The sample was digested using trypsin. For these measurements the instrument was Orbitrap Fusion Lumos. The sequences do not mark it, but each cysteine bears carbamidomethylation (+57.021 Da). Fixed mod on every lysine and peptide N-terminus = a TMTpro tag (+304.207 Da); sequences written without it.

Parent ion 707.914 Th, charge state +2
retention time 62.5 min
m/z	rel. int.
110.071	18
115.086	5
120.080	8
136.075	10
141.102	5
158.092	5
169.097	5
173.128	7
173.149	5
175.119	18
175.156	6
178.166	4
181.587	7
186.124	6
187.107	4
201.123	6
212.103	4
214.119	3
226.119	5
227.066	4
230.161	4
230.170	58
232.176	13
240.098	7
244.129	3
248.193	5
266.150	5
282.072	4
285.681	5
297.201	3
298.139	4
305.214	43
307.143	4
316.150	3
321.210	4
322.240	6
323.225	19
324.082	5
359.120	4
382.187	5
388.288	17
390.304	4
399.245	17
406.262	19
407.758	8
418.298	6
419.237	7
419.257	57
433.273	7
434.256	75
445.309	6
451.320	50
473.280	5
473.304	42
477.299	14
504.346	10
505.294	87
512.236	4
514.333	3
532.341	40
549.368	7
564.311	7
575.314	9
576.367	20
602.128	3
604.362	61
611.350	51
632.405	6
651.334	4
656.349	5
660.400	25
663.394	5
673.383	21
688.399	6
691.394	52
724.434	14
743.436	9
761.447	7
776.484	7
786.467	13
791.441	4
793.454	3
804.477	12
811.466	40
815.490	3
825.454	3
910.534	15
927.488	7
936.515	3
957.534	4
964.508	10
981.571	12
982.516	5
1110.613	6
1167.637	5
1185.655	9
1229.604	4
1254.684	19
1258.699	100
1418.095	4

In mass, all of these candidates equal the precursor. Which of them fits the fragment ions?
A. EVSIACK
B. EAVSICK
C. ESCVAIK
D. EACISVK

(B)
Matched b and y ion counts: 6 for A, 12 for B, 4 for C and 6 for D.

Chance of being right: 0.99
Peaks accounted for: {"169.097": "VS-H2O internal", "173.128": "SI-CO internal", "187.107": "VS internal", "201.123": "SI internal", "305.214": "whole tag", "406.262": "a1", "434.256": "b1", "451.320": "y1", "477.299": "a2", "505.294": "b2", "576.367": "a3", "604.362": "b3", "611.350": "y2", "673.383": "b4-H2O", "691.394": "b4", "724.434": "y3", "776.484": "a5", "786.467": "b5-H2O", "793.454": "y4-H2O", "804.477": "b5", "811.466": "y4", "910.534": "y5", "936.515": "a6", "964.508": "b6", "981.571": "y6"}